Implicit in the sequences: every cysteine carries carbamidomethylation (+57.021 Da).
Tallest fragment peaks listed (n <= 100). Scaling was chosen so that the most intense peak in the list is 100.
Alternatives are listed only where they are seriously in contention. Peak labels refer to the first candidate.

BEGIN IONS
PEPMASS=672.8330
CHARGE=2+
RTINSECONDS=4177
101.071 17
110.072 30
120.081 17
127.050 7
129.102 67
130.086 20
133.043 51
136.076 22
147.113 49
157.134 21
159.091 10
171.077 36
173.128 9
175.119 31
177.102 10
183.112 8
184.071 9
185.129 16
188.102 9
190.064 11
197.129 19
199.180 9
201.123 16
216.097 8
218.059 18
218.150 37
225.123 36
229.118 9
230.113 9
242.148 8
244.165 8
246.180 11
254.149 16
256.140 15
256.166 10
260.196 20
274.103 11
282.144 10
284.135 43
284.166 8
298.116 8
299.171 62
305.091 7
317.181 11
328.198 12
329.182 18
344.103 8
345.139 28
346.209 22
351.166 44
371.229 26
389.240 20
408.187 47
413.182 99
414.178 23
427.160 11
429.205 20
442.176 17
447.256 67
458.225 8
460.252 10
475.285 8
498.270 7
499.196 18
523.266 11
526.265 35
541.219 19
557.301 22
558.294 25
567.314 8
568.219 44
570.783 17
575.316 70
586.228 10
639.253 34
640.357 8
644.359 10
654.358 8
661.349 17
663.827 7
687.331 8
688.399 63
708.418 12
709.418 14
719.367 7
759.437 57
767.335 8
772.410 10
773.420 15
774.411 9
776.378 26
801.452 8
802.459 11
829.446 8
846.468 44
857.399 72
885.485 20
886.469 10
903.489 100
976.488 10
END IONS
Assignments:
ion	m/z
y1 +K	147.113
y2 +A	218.150
y3 +Q	346.209
y4 +T	447.256
y5 +Q	575.316
y6 +L	688.399
y7 +A	759.437
y8 +S	846.468
y9 +G	903.489
b2 +[-17.0265]-QL	225.123
b3 +G	282.144
b4 +C	442.176
b5 +G	499.196
b6 +S	586.228
y1-18	129.102
y1-17	130.086
y2-17	201.123
y3-18	328.198
y3-17	329.182
y5-18	557.301
y8-17	829.446
y9-18	885.485
y9-17	886.469
b6-18	568.219
b7-18	639.253
a2	197.129
a3	254.149
a4	414.178
p-18^2	663.827
GSA internal	216.097
CGS internal	305.091
imm Q	101.071
imm C(cam)	133.043
Peptide candidates:
1. [-17.0265]-QLGCGSALQTQAK: 0.99
Modifications: cyclisation to pyroglutamate on the N-terminus
Monoisotopic mass: 1343.6503 Da
Error: +0.8 ppm
Explained intensity: 46%
Bond coverage: 11 of 12
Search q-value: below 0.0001
Organism: Mus musculus
Probably mixed in: LDGSCHVTTASLDGETNLK (3+), giving b2 229.118, y2 260.196, y4 475.285, y6 661.349, y7 776.378, y9 976.488

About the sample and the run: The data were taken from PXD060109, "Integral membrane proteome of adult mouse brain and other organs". The material is from Mus musculus. The enzyme used for digestion was trypsin.